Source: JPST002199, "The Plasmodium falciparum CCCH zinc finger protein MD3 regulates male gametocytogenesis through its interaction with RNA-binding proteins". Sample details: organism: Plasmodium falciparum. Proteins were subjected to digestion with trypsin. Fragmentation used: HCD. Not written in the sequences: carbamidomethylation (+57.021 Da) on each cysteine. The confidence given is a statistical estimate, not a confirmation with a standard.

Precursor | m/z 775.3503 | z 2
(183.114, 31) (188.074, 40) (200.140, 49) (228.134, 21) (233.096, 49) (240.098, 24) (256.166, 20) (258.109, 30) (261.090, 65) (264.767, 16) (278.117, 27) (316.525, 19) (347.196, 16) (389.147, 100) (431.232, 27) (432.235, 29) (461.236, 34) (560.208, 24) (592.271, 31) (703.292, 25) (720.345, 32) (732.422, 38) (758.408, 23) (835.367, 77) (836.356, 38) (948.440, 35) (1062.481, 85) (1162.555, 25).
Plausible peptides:
  MEQVNIDQMNAEK 99%
Theoretical neutral mass: 1548.6912 Da
Share of listed intensity explained: 63%
Observed mass: 1548.686 Da
Assignments: int. QV-CO (200.14); int. QV (228.13); a2 (233.10); int. EQ-H2O (240.10); int. EQ (258.11); b2 (261.09); y3 (347.20); b3 (389.15); y4 (461.24); y5 (592.27); y6 (720.35); y7 (835.37); y8 (948.44); y9 (1062.48)